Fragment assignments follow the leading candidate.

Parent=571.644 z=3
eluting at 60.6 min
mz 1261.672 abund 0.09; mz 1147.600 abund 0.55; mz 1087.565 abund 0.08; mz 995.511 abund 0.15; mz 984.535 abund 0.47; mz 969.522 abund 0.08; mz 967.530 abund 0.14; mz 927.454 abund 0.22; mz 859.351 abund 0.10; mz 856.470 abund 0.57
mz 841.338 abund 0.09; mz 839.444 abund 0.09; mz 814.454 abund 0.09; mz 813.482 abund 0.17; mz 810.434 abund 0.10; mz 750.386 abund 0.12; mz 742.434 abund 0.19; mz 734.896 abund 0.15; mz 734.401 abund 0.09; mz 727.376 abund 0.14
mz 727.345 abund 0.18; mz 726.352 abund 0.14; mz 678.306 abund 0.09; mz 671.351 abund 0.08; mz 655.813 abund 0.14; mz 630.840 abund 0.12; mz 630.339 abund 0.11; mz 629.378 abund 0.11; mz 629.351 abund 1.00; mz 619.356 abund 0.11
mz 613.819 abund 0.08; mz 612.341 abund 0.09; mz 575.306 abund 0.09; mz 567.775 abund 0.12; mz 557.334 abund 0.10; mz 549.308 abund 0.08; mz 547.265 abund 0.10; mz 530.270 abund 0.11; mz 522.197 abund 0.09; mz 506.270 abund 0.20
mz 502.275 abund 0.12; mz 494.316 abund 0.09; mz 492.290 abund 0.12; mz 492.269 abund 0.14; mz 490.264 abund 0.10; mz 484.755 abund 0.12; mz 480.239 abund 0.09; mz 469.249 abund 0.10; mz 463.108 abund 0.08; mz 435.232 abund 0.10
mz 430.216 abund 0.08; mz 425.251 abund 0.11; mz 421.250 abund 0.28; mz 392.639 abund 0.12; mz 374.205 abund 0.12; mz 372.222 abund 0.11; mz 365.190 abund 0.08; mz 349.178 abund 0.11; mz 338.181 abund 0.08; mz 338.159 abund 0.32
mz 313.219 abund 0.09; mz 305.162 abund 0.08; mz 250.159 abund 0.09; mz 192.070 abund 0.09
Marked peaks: 421.250 y3 +FVR, 492.290 y4 +A, 629.351 y5 +H, 742.434 y6 +L, 856.470 y7 +N, 984.535 y8 +Q, 1147.600 y9 +Y, 630.840 y10^2+ +L, 734.896 y12-NH3^2+, 338.181 b3-H2O, 435.232 b4-H2O, 549.308 b5-NH3, 839.444 b7-H2O, 365.190 int. NLH, 374.205 int. PLY
Top candidate: QVQPLYQNLHAFVR
Posterior probability: 0.99
Lower-ranked matches: none
Modified residues: none
Calculated monoisotopic mass: 1711.9158 Da
Cleavages seen: 8 of 13
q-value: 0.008
Residues whose order the peaks leave open: Q1-P4, F12-R14

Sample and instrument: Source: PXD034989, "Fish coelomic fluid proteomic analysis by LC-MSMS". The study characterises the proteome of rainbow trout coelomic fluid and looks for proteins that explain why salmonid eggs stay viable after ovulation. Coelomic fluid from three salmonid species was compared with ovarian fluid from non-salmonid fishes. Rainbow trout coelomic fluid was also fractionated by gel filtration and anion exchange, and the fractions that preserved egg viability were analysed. Peptides were generated by digestion with trypsin. The instrument was timsTOF Pro.